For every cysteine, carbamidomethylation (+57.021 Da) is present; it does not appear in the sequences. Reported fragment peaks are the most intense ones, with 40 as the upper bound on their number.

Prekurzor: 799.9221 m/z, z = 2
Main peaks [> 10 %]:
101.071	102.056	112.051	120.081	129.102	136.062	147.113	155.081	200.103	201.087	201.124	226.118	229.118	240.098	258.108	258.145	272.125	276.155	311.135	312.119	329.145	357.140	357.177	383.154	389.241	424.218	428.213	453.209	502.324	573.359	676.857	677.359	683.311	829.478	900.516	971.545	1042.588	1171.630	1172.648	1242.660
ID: VEQAEAAAQQALIEK
How sure: near certain
Formula: C68H115N19O25
Matched intensity: 82%
Bond coverage: 12 of 14
Precursor neutral mass: 1597.830 Da
Peak labels: 101.07: imm Q, 102.06: imm E, 129.10: y1-H2O, 147.11: y1, 200.10: int QA, 201.09: int AE, 201.12: a2, 229.12: b2, 240.10: int EQ-H2O, 258.11: int EQ, 258.15: y2-H2O, 272.13: int AEA, 276.16: y2, 311.14: int EQA-H2O, 329.15: int EQA, 357.18: b3, 389.24: y3, 428.21: b4, 502.32: y4, 573.36: y5, 676.86: y13-H2O++, 677.36: y13-NH3++, 829.48: y7, 900.52: y8, 971.55: y9, 1042.59: y10, 1171.63: y11, 1242.66: y12

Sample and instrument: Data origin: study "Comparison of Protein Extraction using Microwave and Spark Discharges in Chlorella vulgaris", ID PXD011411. Organism(s): Chlorella vulgaris. Digestion of the proteins employed trypsin. Tandem mass spectra were obtained on Q Exactive by means of HCD fragmentation.